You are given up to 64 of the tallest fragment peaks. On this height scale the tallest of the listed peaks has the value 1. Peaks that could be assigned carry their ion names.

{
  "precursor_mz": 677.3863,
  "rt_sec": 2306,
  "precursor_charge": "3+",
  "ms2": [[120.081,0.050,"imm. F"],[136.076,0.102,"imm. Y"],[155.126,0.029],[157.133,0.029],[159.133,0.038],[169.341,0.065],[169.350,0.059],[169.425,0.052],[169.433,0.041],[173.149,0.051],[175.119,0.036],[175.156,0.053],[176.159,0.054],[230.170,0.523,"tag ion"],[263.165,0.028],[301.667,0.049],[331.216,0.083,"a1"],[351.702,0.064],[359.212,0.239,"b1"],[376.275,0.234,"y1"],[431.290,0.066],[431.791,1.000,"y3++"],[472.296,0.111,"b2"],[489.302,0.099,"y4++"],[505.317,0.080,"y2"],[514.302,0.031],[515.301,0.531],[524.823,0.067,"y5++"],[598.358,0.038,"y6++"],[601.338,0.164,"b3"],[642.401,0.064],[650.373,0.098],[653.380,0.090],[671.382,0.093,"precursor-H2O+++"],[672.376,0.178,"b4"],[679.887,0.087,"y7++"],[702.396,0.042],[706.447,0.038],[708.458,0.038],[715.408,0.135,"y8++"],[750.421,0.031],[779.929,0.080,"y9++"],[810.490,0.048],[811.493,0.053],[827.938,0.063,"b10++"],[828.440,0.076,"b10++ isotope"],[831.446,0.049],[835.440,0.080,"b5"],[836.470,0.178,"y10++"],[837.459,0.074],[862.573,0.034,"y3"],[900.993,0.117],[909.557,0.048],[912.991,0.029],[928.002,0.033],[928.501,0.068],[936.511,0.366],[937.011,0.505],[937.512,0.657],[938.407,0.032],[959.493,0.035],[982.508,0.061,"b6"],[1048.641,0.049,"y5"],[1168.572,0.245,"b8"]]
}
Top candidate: [+229.1629]-ELEAYFADK[+229.1629]EK[+229.1629]
Posterior probability: 99%
Mods: a TMT 6/10/11-plex tag on the N-terminus, a TMT 6/10/11-plex tag on K9 and a TMT 6/10/11-plex tag on K11 | Chemical formula: C85[13C]12H151N16[15N]3O27 | Monoisotopic mass: 2029.1340 Da | Matched intensity: 52% | Organism: Oceanidesulfovibrio marinus | Neutral mass: 2029.137 Da

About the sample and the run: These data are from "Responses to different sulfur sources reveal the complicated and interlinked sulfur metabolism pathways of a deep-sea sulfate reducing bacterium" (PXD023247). The sample was taken from Oceanidesulfovibrio marinus. The sample: run type: fraction series; strain: CS1; material: cells. The peptides result from digestion with trypsin. Spectra from Q Exactive Plus, fragmentation method HCD.